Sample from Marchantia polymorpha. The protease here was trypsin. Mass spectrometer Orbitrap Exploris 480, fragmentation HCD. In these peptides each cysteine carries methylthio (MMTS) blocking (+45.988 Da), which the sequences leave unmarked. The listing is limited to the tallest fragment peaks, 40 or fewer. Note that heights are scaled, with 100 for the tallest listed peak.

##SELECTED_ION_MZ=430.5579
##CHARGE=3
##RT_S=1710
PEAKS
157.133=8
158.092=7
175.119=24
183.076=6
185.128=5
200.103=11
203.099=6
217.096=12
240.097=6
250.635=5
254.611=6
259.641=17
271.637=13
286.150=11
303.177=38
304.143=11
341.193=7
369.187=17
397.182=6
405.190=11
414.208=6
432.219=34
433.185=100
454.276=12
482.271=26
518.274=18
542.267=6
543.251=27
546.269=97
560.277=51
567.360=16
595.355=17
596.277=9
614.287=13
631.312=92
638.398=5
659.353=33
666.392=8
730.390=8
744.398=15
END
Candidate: RM[Oxidation]ELIAQEQR
Chance of being right: 99%
Other candidates: none
Mods: oxidation on M2; Formula: C52H92N18O18S; Error: -3.0 ppm; Backbone bonds with an ion: 8 of 9; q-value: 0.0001; Species: Marchantia polymorpha
Ion assignments: b3 433.185, b4 546.269, y5 631.312, y4 560.277, y2 303.177, y3 432.219, b5 659.353, y4-NH3 543.251, b4-CH4SO 482.271, y1 175.119, a4 518.274, b5-CH4SO 595.355, b3-CH4SO 369.187, y6 744.398, y5-NH3 614.287, y4-H2O 2+ 271.637, b3 2+ 217.096, y2-NH3 286.150, a3 405.190, int(AQ) 200.103, b2 304.143, b6 730.390, int(IA-CO) 157.133, b6-CH4SO 666.392, y1-NH3 158.092, y4-H2O 542.267, y3-H2O 414.208, int(IA) 185.128